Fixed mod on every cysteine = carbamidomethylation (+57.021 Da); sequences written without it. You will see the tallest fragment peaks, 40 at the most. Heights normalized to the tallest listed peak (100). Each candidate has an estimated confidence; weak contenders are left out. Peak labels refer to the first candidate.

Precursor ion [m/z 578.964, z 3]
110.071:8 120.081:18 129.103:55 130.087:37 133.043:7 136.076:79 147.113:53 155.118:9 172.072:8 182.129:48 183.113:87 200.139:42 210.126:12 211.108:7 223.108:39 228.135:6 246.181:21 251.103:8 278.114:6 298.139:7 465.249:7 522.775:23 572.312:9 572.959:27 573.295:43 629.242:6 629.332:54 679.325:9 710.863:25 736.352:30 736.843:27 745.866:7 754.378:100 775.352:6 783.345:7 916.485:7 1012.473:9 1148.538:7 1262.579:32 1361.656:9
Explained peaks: 754.378 y13++ | 136.076 imm Y | 129.103 y1-H2O+ | 629.332 y11++ | 147.113 y1+ | 573.295 prec-H2O+++ isotope | 200.139 a2+ | 223.108 internal-SY-CO | 130.087 y1-NH3+ | 736.352 b13-H2O++ | 572.959 prec-H2O+++ | 736.843 b13-NH3++ | 710.863 y12++ | 522.775 y9++ | 246.181 y2+ | 210.126 b2-H2O+ | 572.312 y10++ | 679.325 b12-H2O++ | 251.103 internal-SY | 172.072 internal-NG | 745.866 y13-NH3++ | 298.139 b3-NH3+ | 211.108 b2-NH3+ | 228.135 b2+ | 775.352 y7+ | 278.114 internal-YN
Putative peptide: QVSYNVIRDENGNVK (prob. 99%)
Mods: none
Molecular formula: C73H119N23O26
Theoretical neutral mass: 1733.8697 Da
Bond coverage: 8 of 14
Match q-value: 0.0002
Protein match: phosphoribosylamine--glycine ligase (A0A3Q7EQ38)
Location: 683-697
Organism: Solanum lycopersicum
Observed mass: 1733.870 Da
Order not fixed by the main ion series: Q1-V2, I7-R8, D9-N13

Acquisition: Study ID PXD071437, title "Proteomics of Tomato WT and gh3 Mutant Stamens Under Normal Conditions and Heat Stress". The sample is from Solanum lycopersicum. The sample: strain: Micro-Tom; material: stamens from 10 mm floral buds. Digested with trypsin. MS instrument: Q Exactive.